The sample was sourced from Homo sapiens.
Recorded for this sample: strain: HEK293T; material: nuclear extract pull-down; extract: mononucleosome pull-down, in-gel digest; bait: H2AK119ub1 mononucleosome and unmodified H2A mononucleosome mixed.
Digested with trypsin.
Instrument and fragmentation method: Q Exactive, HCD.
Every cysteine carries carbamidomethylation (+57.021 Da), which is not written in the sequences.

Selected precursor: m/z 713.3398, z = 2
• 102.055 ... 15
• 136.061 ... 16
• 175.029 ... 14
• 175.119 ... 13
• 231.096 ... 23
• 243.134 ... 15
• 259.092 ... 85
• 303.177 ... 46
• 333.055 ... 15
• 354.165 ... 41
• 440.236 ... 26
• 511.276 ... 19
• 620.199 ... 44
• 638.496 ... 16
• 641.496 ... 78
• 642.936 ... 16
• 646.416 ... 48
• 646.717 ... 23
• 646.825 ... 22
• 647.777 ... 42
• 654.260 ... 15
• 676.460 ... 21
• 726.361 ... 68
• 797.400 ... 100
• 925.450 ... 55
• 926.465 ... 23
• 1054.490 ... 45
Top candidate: EELEQASQAHGAR (99%)
Precursor error: +0.4 ppm; Cleavages seen: 9 of 12; Protein: Nuclear mitotic apparatus protein 1 (NUMA1, Q14980); Location: 483-495; Species: Homo sapiens
Fragment matches:
- 175.12: y1
- 303.18: y3
- 440.24: y4
- 511.28: y5
- 726.36: y7
- 797.40: y8
- 925.45: y9
- 1054.49: y10
- 259.09: b2
- 354.17: b3-H2O
- 102.06: a1
- 231.10: a2
- 243.13: internal-EL